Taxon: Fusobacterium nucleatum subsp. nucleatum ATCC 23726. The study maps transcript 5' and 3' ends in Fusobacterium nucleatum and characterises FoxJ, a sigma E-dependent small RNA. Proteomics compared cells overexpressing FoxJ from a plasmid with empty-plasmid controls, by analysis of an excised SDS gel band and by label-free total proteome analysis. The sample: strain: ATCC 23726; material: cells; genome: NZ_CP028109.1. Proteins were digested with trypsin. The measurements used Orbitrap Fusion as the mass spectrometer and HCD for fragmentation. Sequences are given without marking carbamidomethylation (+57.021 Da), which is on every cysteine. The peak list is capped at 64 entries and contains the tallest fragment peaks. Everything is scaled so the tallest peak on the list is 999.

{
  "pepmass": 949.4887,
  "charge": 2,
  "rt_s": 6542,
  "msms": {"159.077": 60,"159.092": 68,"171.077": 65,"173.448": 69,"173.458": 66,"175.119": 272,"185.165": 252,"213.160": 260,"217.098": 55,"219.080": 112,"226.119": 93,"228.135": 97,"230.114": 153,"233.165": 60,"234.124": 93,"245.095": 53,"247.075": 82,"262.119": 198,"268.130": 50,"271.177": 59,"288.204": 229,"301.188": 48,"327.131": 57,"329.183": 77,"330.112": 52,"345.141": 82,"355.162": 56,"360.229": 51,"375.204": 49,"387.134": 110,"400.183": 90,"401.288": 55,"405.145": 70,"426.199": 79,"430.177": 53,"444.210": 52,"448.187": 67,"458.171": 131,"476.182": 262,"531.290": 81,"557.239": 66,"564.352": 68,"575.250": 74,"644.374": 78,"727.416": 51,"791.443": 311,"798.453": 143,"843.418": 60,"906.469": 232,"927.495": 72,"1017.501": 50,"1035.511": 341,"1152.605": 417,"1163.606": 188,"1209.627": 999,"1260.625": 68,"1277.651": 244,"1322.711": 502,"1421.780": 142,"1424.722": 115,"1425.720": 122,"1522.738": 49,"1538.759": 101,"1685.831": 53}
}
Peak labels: 1035.511 [y8] | 791.443 [y6] | 175.119 [y1] | 213.160 [b2] | 185.165 [a2] | 1277.651 [y10] | 906.469 [y7] | 288.204 [y2] | 1163.606 [y9] | 1425.720 [y11 iso1] | 1424.722 [y11] | 1538.759 [y12] | 531.290 [y4] | 644.374 [y5] | 1260.625 [y10-NH3] | 843.418 [y13 2+] | 271.177 [y2-NH3] | 1685.831 [y13] | 360.229 [b3] | 1017.501 [y8-H2O] | 375.204 [internal LFN]
Possible peptides:
#1 VLFNFNKEDFLNEIR (0.90)
Elemental formula: C88H132N22O25; Mass error: -5.6 ppm; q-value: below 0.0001; Source protein: inorganic diphosphatase (HMPREF0397_1038, D5RCV3); Position in protein: 253-267; Taxon: Fusobacterium nucleatum; Precursor neutral mass: 1896.963 Da; Stretches of unproven order: V1-L2, N12-E13
Apparently also in the isolation window: DMTGAVLGPQEAYYIIR/2 at m/z 948.98, with 247.075 [b2] | 401.288 [y3] | 405.145 [b4] | 476.182 [b5] | 564.352 [y4] | 575.250 [b6] | 727.416 [y5] | 798.453 [y6] | 927.495 [y7] | 1152.605 [y9] | 1209.627 [y10] | 1322.711 [y11] | 1421.780 [y12]